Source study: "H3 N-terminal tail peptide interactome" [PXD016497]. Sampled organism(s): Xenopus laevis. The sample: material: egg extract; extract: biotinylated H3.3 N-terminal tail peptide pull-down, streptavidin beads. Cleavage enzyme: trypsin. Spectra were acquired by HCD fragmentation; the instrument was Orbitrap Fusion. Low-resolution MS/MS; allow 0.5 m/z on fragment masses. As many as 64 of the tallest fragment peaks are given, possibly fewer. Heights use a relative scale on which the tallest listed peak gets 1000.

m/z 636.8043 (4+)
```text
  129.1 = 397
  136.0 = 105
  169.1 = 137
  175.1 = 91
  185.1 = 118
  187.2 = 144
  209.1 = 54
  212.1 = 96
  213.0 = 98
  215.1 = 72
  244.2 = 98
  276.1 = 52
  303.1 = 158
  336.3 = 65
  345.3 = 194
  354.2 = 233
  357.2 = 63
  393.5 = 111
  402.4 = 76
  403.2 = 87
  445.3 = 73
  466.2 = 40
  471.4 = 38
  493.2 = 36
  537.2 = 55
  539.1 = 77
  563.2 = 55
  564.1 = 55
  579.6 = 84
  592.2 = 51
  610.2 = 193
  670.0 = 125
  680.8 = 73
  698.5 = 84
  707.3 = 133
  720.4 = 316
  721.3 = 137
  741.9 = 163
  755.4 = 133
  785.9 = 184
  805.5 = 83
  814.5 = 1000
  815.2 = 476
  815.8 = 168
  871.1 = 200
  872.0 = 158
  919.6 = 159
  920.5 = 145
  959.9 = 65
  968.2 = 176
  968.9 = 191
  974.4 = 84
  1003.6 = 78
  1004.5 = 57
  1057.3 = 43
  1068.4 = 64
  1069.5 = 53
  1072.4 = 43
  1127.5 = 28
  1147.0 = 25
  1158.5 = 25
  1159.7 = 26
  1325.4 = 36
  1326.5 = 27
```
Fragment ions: y1+ +R = 175.1, y2+ +Q = 303.1, y4+ +ME = 563.2, y8+ = 1068.4, y10++ +NR = 670.0, y11++ +T = 720.4, y12++ +M = 785.9, y13++ +G = 814.5, y14++ +L = 871.1, y15++ +P = 919.6, y16++ +P = 968.2, y17++ +A = 1003.6, b6+ = 539.1, b7+ +A = 610.2, b8+ +P = 707.3, b8++ = 354.2, b11+ +PLG = 974.4, y13-H2O++ = 805.5, b7-H2O+ = 592.2, immonium Y = 136.0, y8+ isotope = 1069.5
Potential peptides:
1. SGSGLHAPPLGMTNRPNMYMEQR, high, 99%
Mods: none; Elemental formula: C106H170N34O33S3; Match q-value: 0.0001; Protein's organism: Xenopus laevis; Residues the ladder does not order: S1-H6, N14-R15, P16-Y19, M20-E21